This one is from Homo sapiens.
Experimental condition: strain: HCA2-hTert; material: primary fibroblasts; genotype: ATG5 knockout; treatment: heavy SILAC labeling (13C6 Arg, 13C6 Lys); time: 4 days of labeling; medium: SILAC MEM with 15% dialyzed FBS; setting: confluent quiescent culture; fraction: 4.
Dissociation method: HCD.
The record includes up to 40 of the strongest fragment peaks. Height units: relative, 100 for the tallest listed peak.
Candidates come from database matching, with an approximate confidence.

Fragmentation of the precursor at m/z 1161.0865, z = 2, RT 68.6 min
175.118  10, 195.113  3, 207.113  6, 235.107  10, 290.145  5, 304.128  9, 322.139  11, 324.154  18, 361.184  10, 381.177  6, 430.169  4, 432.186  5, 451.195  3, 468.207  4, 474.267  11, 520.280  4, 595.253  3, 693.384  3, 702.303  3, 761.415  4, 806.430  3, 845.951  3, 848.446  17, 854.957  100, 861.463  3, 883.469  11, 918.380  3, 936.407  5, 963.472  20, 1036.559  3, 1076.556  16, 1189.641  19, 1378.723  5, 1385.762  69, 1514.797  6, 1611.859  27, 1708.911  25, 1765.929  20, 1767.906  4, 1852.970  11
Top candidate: AYSFSGPPEPVLLDSSSILADR 99%
Modifications: none | Formula: C104H161N25O35 | Calculated monoisotopic mass: 2320.1587 Da | Precursor error: -0.1 ppm | Matched intensity: 93% | Bond coverage: 17 of 21 | Order not shown by the fragments: A1-Y2, P10-V11, S16-I18
Interpreted peaks:
ion	m/z
y1	175.118
int(PP)	195.113
a2	207.113
b2	235.107
y2	290.145
b3-H2O	304.128
b3	322.139
int(PPE)	324.154
y3	361.184
int(GPPE)	381.177
b4-H2O	451.195
y4	474.267
int(PPEPV)	520.280
b6-H2O	595.253
y13²⁺	693.384
y7	761.415
y15²⁺	806.430
y16-H2O²⁺	845.951
y8	848.446
y16²⁺	854.957
y17²⁺	883.469
b9	936.407
y9	963.472
y10	1076.556
y11	1189.641
y13	1385.762
y14	1514.797
y15	1611.859
y16	1708.911
y17	1765.929
y18	1852.970